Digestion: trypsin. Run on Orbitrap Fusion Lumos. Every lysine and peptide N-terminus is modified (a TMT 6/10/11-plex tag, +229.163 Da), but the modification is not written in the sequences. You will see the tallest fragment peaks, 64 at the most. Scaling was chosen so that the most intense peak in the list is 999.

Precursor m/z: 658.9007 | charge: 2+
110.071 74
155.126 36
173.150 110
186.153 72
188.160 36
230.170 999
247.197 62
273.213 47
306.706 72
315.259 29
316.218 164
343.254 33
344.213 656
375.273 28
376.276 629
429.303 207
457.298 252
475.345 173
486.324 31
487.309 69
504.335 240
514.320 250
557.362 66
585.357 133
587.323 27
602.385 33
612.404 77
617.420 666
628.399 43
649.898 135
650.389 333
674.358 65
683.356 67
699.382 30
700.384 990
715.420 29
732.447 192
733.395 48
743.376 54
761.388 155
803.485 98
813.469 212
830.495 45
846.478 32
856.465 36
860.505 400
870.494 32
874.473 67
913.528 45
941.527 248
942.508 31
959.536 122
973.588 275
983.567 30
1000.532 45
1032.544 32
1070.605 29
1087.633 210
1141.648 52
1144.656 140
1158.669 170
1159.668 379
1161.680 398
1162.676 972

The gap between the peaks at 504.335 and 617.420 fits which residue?
That is a gap of 113.085, so it matches leucine or isoleucine (L/I) (residue mass 113.084).

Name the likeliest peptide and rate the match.
NLGADLQK
ID confidence: 99%

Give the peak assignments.
mz,ion
230.170,whole tag
700.384,b5
617.420,y3
344.213,b1
376.276,y1
860.505,y6
650.389,precursor-NH3^2
973.588,y7
457.298,b2
514.320,b3
941.527,b7
504.335,y2
813.469,b6
429.303,a2
732.447,y4
316.218,a1
649.898,precursor-H2O^2
585.357,b4
803.485,y5
487.309,y2-NH3
683.356,b5-NH3
557.362,a4
913.528,a7
486.324,a3
715.420,y4-NH3